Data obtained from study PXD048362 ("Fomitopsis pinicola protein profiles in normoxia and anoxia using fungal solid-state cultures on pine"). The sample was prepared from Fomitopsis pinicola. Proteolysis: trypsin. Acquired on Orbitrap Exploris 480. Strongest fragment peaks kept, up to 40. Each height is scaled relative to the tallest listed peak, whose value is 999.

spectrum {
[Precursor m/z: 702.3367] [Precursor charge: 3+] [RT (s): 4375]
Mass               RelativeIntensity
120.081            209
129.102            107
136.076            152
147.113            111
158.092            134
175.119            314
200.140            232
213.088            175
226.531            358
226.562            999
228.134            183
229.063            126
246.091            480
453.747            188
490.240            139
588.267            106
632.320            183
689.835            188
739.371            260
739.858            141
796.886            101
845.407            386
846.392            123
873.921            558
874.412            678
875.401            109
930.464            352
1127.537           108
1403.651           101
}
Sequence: MNLGPDVDLEDYVSRPER
Est. probability: 0.99
Modifications: none; Molecular formula: C89H141N25O32S; Calculated mass: 2103.9895 Da; Protein: 26S proteasome regulatory subunit 6B homolog (FOMPIDRAFT_1021221, S8EQ68); Location: 346-363; Precursor neutral mass: 2103.988 Da; Stretches of unproven order: M1-N2, L9-D11, Y12-E17
Fragment assignments:
| m/z | ion |
|---|---|
| 175.119 | y1+ |
| 453.747 | y7++ |
| 632.320 | y10++ |
| 689.835 | y11++ |
| 739.371 | y12++ |
| 796.886 | y13++ |
| 845.407 | y14++ |
| 873.921 | y15++ |
| 930.464 | y16++ |
| 246.091 | b2+ |
| 158.092 | y1-NH3+ |
| 229.063 | b2-NH3+ |
| 200.140 | NL-CO internal |
| 213.088 | PD internal |
| 228.134 | NL internal |
| 136.076 | Imm-Y |